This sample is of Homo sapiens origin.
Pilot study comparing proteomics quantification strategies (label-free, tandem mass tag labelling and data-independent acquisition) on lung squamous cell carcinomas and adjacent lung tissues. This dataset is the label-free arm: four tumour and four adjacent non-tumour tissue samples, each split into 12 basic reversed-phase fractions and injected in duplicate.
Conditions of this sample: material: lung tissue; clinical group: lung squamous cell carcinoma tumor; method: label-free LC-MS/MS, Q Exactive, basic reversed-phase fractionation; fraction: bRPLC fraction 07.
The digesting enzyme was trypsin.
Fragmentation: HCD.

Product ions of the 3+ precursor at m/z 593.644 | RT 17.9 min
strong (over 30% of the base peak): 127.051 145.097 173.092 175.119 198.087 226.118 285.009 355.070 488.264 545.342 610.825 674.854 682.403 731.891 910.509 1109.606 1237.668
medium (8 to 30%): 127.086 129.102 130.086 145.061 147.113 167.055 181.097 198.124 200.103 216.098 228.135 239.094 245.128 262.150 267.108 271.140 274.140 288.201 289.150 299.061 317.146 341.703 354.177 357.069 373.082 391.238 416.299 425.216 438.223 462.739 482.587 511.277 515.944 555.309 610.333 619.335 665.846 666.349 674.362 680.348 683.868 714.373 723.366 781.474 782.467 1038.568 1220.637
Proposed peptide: (carb)-TATPQQAQEVHEKLR
How sure: 99%
Modified residues: carbamylation on the N-terminus
Molecular formula: C74H123N25O26
Theoretical neutral mass: 1777.9071 Da
Cleavages seen: 13 of 14
Protein: Triosephosphate isomerase (TPI1, P60174)
Protein positions: 176-190
Organism: Homo sapiens
Measured neutral mass: 1777.910 Da
Matched peaks: [(145.061, "b1"), (145.097, "int AT-CO"), (173.092, "int AT"), (175.119, "y1"), (198.087, "b2-H2O"), (198.124, "int PQ-CO"), (200.103, "int QA"), (216.098, "b2"), (226.118, "int PQ"), (267.108, "int HE"), (288.201, "y2"), (289.150, "a3"), (317.146, "b3"), (341.703, "y5^2"), (354.177, "int PQQ"), (391.238, "y6^2"), (416.299, "y3"), (425.216, "int PQQA"), (488.264, "y12^3"), (511.277, "y8-NH3^2"), (545.342, "y4"), (555.309, "y9^2"), (610.333, "y10-H2O^2"), (610.825, "y10-NH3^2"), (619.335, "y10^2"), (674.362, "y11-H2O^2"), (674.854, "y11-NH3^2"), (682.403, "y5"), (731.891, "y12^2"), (781.474, "y6"), (910.509, "y7"), (1038.568, "y8"), (1109.606, "y9"), (1220.637, "y10-NH3"), (1237.668, "y10")]